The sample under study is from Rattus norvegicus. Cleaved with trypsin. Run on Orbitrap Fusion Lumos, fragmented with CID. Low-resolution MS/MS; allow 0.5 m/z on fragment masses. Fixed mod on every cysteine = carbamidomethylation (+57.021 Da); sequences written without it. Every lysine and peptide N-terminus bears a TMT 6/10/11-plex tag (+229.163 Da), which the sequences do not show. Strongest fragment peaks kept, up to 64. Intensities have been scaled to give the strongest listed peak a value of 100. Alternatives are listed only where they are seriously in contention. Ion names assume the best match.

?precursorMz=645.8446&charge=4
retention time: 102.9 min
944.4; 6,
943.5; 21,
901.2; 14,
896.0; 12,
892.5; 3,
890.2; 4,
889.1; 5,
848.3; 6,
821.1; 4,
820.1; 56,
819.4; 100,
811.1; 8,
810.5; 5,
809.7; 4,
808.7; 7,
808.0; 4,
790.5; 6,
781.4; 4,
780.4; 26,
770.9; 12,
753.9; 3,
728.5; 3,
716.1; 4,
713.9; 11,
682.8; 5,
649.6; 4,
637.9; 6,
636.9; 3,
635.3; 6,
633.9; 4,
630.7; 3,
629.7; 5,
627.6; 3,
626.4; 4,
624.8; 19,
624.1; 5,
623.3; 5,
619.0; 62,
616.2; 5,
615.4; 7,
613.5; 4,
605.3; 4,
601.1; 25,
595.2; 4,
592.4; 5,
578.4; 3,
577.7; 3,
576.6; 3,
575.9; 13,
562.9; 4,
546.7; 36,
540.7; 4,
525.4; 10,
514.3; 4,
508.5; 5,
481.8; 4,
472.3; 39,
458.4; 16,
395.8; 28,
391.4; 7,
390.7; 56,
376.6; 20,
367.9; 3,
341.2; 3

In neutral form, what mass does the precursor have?
That works out to 2579.349 Da: (m/z − 1.00728) × 4.

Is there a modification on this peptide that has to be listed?
None to report.

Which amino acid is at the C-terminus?
K, that is, lysine.

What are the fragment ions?
390.7 is b5^2; 395.8 is y3^2; 472.3 is b6^2; 514.3 is b3; 525.4 is y6^2; 546.7 is y11^3; 575.9 is y7^2; 601.1 is y12^3; 713.9 is y9^2; 770.9 is y10^2; 780.4 is b5; 781.4 is b5+i; 790.5 is y3; 819.4 is y11^2; 896.0 is b14^2; 901.2 is y12^2; 943.5 is b6; 944.4 is b6+i

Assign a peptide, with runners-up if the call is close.
VGQEHYPNEFTSGDGKK
Estimated confidence: 99%